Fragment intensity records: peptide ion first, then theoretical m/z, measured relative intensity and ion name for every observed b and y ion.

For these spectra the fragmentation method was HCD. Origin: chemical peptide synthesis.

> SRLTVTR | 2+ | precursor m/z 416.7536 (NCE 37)
peak_mz:175.119; height:999; ion:y1,
peak_mz:229.640; height:20; ion:b4^2+,
peak_mz:244.140; height:230; ion:b2,
peak_mz:276.167; height:140; ion:y2,
peak_mz:329.698; height:10; ion:b6^2+,
peak_mz:357.224; height:90; ion:b3,
peak_mz:373.238; height:60; ion:y6^2+,
peak_mz:375.235; height:220; ion:y3,
peak_mz:458.272; height:400; ion:b4,
peak_mz:476.283; height:709; ion:y4,
peak_mz:557.341; height:330; ion:b5,
peak_mz:589.367; height:979; ion:y5,
peak_mz:658.388; height:100; ion:b6

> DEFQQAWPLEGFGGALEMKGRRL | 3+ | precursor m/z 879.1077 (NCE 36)
peak_mz:245.077; height:340; ion:b2,
peak_mz:288.203; height:30; ion:y2,
peak_mz:380.734; height:10; ion:y6^2+,
peak_mz:392.145; height:90; ion:b3,
peak_mz:501.326; height:20; ion:y4,
peak_mz:520.204; height:40; ion:b4,
peak_mz:594.338; height:30; ion:y11^2+,
peak_mz:648.262; height:40; ion:b5,
peak_mz:667.872; height:20; ion:y12^2+,
peak_mz:696.382; height:210; ion:y13^2+,
peak_mz:719.299; height:50; ion:b6,
peak_mz:760.461; height:50; ion:y6,
peak_mz:760.904; height:80; ion:y14^2+,
peak_mz:817.446; height:60; ion:y15^2+,
peak_mz:865.972; height:999; ion:y16^2+,
peak_mz:959.012; height:330; ion:y17^2+,
peak_mz:994.530; height:270; ion:y18^2+,
peak_mz:1058.560; height:120; ion:y19^2+,
peak_mz:1122.589; height:30; ion:y20^2+,
peak_mz:1187.668; height:20; ion:y11,
peak_mz:1196.123; height:10; ion:y21^2+,
peak_mz:1391.758; height:10; ion:y13

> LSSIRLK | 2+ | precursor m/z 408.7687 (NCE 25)
peak_mz:147.113; height:40; ion:y1,
peak_mz:201.123; height:260; ion:b2,
peak_mz:260.197; height:20; ion:y2,
peak_mz:308.711; height:140; ion:y5^2+,
peak_mz:352.227; height:310; ion:y6^2+,
peak_mz:416.298; height:60; ion:y3,
peak_mz:529.382; height:100; ion:y4,
peak_mz:557.341; height:40; ion:b5,
peak_mz:616.414; height:909; ion:y5,
peak_mz:670.425; height:50; ion:b6,
peak_mz:703.446; height:999; ion:y6

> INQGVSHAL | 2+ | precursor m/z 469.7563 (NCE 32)
peak_mz:132.102; height:140; ion:y1,
peak_mz:203.139; height:140; ion:y2,
peak_mz:228.134; height:609; ion:b2,
peak_mz:340.198; height:649; ion:y3,
peak_mz:356.193; height:130; ion:b3,
peak_mz:368.690; height:30; ion:b7^2+,
peak_mz:413.214; height:90; ion:b4,
peak_mz:427.230; height:969; ion:y4,
peak_mz:526.298; height:220; ion:y5,
peak_mz:583.320; height:999; ion:y6,
peak_mz:711.378; height:310; ion:y7,
peak_mz:807.411; height:30; ion:b8,
peak_mz:825.421; height:669; ion:y8

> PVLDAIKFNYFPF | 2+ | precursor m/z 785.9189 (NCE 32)
peak_mz:166.086; height:20; ion:y1,
peak_mz:197.128; height:290; ion:b2,
peak_mz:263.139; height:999; ion:y2,
peak_mz:310.213; height:70; ion:b3,
peak_mz:410.207; height:40; ion:y3,
peak_mz:425.239; height:120; ion:b4,
peak_mz:496.277; height:220; ion:b5,
peak_mz:609.361; height:80; ion:b6,
peak_mz:737.456; height:20; ion:b7,
peak_mz:884.524; height:30; ion:b8,
peak_mz:998.567; height:20; ion:b9,
peak_mz:1161.630; height:30; ion:b10,
peak_mz:1308.699; height:20; ion:b11

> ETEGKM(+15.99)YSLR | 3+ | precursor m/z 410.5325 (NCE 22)
peak_mz:175.119; height:40; ion:y1,
peak_mz:188.121; height:20; ion:y3^2+,
peak_mz:231.098; height:30; ion:b2,
peak_mz:269.653; height:20; ion:y4^2+,
peak_mz:288.203; height:180; ion:y2,
peak_mz:343.171; height:40; ion:y5^2+,
peak_mz:375.235; height:360; ion:y3,
peak_mz:407.218; height:90; ion:y6^2+,
peak_mz:435.729; height:999; ion:y7^2+,
peak_mz:500.250; height:420; ion:y8^2+,
peak_mz:528.239; height:30; ion:b9^2+,
peak_mz:538.298; height:280; ion:y4,
peak_mz:550.774; height:100; ion:y9^2+,
peak_mz:685.334; height:80; ion:y5

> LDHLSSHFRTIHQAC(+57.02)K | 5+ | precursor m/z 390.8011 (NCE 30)
peak_mz:147.113; height:999; ion:y1,
peak_mz:307.143; height:709; ion:y2,
peak_mz:322.153; height:270; ion:y5^2+,
peak_mz:366.177; height:759; ion:b3,
peak_mz:378.181; height:679; ion:y3,
peak_mz:429.219; height:110; ion:y7^2+,
peak_mz:433.224; height:410; ion:y10^3+,
peak_mz:462.235; height:290; ion:y11^3+,
peak_mz:491.246; height:539; ion:y12^3+,
peak_mz:506.239; height:470; ion:y4,
peak_mz:528.940; height:280; ion:y13^3+,
peak_mz:580.803; height:340; ion:y9^2+,
peak_mz:597.804; height:290; ion:b10^2+,
peak_mz:649.333; height:130; ion:y10^2+,
peak_mz:692.849; height:240; ion:y11^2+,
peak_mz:736.365; height:320; ion:y12^2+